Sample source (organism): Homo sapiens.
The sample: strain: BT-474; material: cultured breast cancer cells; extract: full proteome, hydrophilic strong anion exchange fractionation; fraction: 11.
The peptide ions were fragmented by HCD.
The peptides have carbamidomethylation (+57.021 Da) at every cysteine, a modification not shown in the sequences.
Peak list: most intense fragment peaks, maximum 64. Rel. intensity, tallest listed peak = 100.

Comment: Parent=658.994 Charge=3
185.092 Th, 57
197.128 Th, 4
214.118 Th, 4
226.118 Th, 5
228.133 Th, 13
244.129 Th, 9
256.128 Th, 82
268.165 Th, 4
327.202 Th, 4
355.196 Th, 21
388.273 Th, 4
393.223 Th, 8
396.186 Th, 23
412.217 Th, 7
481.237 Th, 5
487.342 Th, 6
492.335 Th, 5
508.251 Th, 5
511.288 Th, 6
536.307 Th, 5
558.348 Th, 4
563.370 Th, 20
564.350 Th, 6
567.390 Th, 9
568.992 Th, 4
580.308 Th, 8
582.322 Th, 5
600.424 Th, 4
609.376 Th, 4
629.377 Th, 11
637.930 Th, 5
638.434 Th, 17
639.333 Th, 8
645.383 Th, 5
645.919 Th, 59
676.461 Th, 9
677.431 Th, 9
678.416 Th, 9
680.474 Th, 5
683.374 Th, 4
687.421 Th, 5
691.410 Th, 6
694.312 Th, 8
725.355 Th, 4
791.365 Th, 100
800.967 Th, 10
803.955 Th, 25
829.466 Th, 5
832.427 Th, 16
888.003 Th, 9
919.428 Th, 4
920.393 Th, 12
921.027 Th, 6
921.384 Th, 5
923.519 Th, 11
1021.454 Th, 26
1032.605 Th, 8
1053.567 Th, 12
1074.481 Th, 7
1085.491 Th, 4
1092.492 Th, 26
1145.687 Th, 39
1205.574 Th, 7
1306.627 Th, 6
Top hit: (ac)-AAAVGSVATLATEPGEDAFR (prob. 0.99)
Modifications: acetylation on the N-terminus
Formula: C85H135N23O31
Theoretical neutral mass: 1973.9694 Da
Protein match: Nucleic acid dioxygenase ALKBH1 (ALKBH1, Q13686)
Protein positions: 5-24
Taxon: Homo sapiens
Residues the ladder does not order: A1-A2, S6-A8, T12-E13, G15-E16, A18-R20
Fragment ions: 393.223 y(3), 508.251 y(4), 694.312 y(6), 791.365 y(7), 396.186 y(7)(2+), 1021.454 y(9), 1092.492 y(10), 1205.574 y(11), 1306.627 y(12), 185.092 b(2), 256.128 b(3), 355.196 b(4), 412.217 b(5), 1074.481 y(10)-H2O, 481.237 b(6)-H2O, 580.308 b(7)-H2O, 228.133 a(3), 327.202 a(4), 226.118 int. VGS-H2O, 244.129 int. VGS